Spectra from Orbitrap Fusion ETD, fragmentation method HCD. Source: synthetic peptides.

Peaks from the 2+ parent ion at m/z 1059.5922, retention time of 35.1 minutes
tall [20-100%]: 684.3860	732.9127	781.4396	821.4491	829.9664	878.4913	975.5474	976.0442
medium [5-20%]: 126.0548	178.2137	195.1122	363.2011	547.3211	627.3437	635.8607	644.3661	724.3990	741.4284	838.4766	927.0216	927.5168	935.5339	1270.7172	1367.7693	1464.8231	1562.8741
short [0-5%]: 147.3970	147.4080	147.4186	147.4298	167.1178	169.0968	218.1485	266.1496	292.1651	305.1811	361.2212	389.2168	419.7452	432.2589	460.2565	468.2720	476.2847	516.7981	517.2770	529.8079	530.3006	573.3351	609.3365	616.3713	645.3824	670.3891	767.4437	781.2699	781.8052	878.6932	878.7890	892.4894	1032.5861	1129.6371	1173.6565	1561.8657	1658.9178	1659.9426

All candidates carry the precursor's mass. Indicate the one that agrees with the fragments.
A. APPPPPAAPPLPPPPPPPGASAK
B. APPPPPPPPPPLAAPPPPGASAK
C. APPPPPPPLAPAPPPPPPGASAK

Selected: B, APPPPPPPPPPLAAPPPPGASAK.

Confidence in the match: very high
Explained peaks:
- y2, 218.15
- y3, 305.18
- y6, 530.30
- y7, 627.34
- y8, 724.40
- y9, 821.45
- y10, 892.49
- y13, 1173.66
- y14, 1270.72
- y14²⁺, 635.86
- y15, 1367.77
- y15²⁺, 684.39
- y16, 1464.82
- y16²⁺, 732.91
- y17, 1561.87
- y17²⁺, 781.44
- y18, 1658.92
- y18²⁺, 829.97
- y19²⁺, 878.49
- y20²⁺, 927.02
- y21²⁺, 975.55
- b2, 169.10
- b3, 266.15
- b4, 363.20
- b5, 460.26
- y7-H2O, 609.34
- y12-H2O²⁺, 529.81
- b10-H2O, 927.52
- a5, 432.26
- PP-CO internal, 167.12
- PP internal, 195.11
- PPP internal, 292.17
- PPPP internal, 389.22
- PPPLA internal, 476.28
- PPPPGA internal, 517.28
- PPPLAA internal, 547.32
- PPPPLA internal, 573.34
- y21²⁺ iso1, 976.04
- y17 iso1, 1562.87